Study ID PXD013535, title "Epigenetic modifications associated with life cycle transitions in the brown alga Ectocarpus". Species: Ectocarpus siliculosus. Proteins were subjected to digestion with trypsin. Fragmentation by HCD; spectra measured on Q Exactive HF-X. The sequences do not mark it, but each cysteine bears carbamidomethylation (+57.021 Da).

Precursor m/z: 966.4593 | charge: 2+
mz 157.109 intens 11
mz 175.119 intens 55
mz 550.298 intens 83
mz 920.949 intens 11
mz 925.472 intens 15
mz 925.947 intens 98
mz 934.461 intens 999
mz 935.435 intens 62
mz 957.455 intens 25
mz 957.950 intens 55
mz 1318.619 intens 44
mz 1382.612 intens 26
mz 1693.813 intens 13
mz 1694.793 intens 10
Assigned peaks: [(157.109, "y1-H2O+"), (175.119, "y1+"), (550.298, "y4+"), (934.461, "parent-CH4SO++"), (957.455, "parent-H2O++"), (957.950, "parent-NH3++"), (1318.619, "b12-CH4SO+"), (1382.612, "b12+")]
Candidate: RGMSIM(ox)NSFINDVFER
Certainty: 0.30
Lower-ranked matches: RGM(ox)SIMNSFINDVFER (0.30)
The site of the modification is ambiguous.